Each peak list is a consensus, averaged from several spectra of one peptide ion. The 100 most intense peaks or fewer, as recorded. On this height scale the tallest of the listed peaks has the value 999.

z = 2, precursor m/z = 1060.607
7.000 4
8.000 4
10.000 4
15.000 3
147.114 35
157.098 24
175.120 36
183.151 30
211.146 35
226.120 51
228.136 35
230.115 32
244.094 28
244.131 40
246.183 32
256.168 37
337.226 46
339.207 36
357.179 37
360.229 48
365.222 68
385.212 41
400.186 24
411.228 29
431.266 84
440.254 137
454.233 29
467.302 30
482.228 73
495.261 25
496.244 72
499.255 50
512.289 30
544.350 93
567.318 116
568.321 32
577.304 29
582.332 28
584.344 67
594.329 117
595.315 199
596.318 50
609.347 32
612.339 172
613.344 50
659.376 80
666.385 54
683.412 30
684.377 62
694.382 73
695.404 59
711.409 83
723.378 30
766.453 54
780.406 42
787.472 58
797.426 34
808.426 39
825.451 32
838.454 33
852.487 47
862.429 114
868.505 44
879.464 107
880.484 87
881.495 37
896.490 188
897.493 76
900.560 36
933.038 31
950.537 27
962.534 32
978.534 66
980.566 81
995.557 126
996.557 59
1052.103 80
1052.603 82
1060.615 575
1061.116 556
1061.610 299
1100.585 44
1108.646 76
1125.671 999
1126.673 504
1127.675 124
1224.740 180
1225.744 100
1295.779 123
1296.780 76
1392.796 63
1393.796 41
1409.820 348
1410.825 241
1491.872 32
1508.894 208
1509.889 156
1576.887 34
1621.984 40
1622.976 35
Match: VGVENLVNAVPQLKDIANVK (prob. 0.99)
Backbone bonds with an ion: 17 of 19
Order not shown by the fragments: V1-G2, P11-Q12
Ion assignments: 1125.671 = y10 | 1060.615 = precursor(2+) | 1061.116 = precursor(2+) M+1 | 1126.673 = y10 M+1 | 1409.820 = y13 | 1061.610 = precursor(2+) M+2 | 1410.825 = y13 M+1 | 1508.894 = y14 | 595.315 = b6-NH3 | 896.490 = b9 | 1224.740 = y11 | 612.339 = b6 | 1509.889 = y14 M+1 | 995.557 = b10 | 1127.675 = y10 M+2 | 1295.779 = y12 | 594.329 = b6-H2O | 879.464 = b9-NH3 | 1225.744 = y11 M+1 | 544.350 = y5 | 431.266 = y4 | 711.409 = b7 | 1052.603 = precursor-NH3(2+) M+1 | 659.376 = y6 | 1052.103 = precursor-NH3(2+) | 1296.780 = y12 M+1 | 1108.646 = y10-NH3 | 897.493 = b9 M+1 | 482.228 = b5-NH3 | 694.382 = b7-NH3 | 584.344 = a6 | 978.534 = b10-NH3 | 1392.796 = y13-NH3 | 695.404 = internal-PQLKDI | 996.557 = b10 M+1 | 787.472 = y7 | 226.120 = internal-PQ | 499.255 = b5 | 596.318 = b6-NH3 M+1 | 613.344 = b6 M+1 | 360.229 = y3 | 868.505 = y16(2+) | 1393.796 = y13-NH3 M+1 | 385.212 = b4 | 1621.984 = y15 | 244.131 = internal-KD | 808.426 = b8-NH3 | 357.179 = internal-ENL | 256.168 = b3 | 900.560 = y8 | 339.207 = internal-PQL | 147.114 = y1 | 228.136 = internal-NL | 1622.976 = y15 M+1 | 1576.887 = b15 | 825.451 = b8 | 1491.872 = y14-NH3 | 246.183 = y2 | 933.038 = y17(2+) | 467.302 = internal-PQLK | 683.412 = a7 | 244.094 = internal-EN | 582.332 = internal-PQLKD | 400.186 = internal-GVEN | 157.098 = b2

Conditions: The material is from Escherichia coli. The fragments were produced by HCD.